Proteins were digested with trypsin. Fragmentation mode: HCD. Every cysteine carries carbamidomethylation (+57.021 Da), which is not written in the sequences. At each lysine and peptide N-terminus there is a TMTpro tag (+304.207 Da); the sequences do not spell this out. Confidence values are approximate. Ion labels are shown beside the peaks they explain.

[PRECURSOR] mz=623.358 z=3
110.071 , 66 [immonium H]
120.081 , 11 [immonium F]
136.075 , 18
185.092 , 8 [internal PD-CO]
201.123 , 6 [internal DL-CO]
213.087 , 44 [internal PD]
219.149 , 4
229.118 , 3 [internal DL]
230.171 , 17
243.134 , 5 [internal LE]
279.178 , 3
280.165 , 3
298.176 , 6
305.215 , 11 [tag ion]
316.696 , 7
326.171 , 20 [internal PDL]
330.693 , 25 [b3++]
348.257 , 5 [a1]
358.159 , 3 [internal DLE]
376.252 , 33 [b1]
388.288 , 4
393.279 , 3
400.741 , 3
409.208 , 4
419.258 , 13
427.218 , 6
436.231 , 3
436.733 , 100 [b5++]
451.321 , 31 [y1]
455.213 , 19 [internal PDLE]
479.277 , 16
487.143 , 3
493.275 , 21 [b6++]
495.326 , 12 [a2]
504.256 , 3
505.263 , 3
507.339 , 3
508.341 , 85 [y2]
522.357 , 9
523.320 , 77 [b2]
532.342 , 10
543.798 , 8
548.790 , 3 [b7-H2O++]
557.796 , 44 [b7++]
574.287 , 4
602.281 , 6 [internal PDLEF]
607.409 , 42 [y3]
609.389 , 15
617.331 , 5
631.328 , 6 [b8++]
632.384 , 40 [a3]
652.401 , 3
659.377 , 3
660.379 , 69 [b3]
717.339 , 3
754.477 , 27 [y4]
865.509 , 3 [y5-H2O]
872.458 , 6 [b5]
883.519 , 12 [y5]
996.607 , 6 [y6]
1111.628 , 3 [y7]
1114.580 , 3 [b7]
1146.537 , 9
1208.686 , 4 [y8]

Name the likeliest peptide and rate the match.
1. AFHPDLEFVGK, confident, 99%

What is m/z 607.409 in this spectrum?
The ion y3 gives the peak at m/z 607.409; it corresponds to the last 3 residues (VGK), charge 1+.